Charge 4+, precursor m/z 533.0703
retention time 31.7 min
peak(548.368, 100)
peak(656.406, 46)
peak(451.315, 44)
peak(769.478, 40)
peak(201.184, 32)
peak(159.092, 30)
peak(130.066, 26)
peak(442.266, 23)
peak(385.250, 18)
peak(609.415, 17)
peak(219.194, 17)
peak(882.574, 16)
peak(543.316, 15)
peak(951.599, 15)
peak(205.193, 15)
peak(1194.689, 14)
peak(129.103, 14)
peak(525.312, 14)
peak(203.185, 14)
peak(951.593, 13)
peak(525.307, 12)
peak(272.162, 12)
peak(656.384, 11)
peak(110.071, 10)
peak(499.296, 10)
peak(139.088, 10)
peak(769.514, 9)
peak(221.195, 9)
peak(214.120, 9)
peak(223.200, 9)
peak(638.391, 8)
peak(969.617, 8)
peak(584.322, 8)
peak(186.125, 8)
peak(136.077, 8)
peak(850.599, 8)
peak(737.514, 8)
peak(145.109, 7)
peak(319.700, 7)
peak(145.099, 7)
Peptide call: (itraq8)-HTIIISWGGVNVPK(itraq8) (prob. 99%)
Modifications: an iTRAQ 8-plex tag on the N-terminus and an iTRAQ 8-plex tag on K14; Chemical formula: C85[13C]14H161N25[15N]2O24; Mass error: -4.6 ppm; Share of listed intensity explained: 59%; Bonds covered: 8 of 13; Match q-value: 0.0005; Measured neutral mass: 2128.252 Da; Order not shown by the fragments: W7-V12
Peak annotations:
* 110.071 = H immonium
* 159.092 = W immonium
* 272.162 = b2^2+
* 319.700 = b3-18^2+
* 385.250 = b4^2+
* 442.266 = b1
* 451.315 = y1
* 525.307 = b2-18
* 543.316 = b2
* 548.368 = y2
* 638.391 = b3-18
* 656.406 = b3
* 769.478 = b4
* 882.574 = b5
* 951.593 = b6-18
* 969.617 = b6
* 1194.689 = b8-18

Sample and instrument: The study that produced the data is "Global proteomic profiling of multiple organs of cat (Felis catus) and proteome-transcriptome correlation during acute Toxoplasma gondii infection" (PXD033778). Source species: Felis catus. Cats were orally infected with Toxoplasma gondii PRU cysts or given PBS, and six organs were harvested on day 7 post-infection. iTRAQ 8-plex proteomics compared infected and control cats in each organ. Enzyme: trypsin. The spectra were recorded on TripleTOF 5600.